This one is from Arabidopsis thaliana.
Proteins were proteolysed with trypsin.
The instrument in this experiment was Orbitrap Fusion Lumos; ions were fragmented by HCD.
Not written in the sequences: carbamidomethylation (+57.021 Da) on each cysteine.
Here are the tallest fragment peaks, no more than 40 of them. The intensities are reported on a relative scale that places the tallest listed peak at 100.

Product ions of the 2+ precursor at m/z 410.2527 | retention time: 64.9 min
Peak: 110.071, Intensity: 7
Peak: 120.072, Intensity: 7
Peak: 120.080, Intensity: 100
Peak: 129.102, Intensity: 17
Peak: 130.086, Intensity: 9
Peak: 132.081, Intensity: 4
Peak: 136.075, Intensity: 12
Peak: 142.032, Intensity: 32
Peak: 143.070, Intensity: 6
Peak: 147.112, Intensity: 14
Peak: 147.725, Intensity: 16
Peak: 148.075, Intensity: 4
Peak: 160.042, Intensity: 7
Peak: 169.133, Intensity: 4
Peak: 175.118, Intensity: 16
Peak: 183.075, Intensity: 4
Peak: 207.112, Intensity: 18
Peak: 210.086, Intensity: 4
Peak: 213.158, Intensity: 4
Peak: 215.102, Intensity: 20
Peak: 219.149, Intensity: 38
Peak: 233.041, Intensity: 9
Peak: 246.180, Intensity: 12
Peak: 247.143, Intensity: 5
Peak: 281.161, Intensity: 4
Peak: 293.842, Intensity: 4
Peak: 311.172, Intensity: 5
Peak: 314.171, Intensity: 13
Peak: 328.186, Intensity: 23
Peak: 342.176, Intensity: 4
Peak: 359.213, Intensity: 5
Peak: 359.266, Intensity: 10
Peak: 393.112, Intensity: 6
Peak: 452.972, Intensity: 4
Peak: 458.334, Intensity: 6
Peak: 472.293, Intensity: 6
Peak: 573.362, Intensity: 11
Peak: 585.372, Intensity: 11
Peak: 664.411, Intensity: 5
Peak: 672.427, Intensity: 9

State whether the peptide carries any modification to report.
No.

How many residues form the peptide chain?
Length: 7 residues.

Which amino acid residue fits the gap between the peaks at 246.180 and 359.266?
The peaks are 113.086 apart, matching leucine or isoleucine (L/I) with residue mass 113.084.

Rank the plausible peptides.
#1 FVDVLVK [0.99]

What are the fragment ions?
147.112 y1
246.180 y2
359.266 y3
458.334 y4
573.362 y5
672.427 y6
247.143 b2
129.102 y1-H2O
130.086 y1-NH3
219.149 a2
213.158 VL internal
215.102 VD internal
314.171 VDV internal
328.186 DVL internal
120.080 imm F

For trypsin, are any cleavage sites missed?
No missed sites.

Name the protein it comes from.
Glycosyl transferase family 1 domain-containing protein (At3g15940, A0A654F7L8), residues 687 to 693; number of other genes with the same peptide: 6.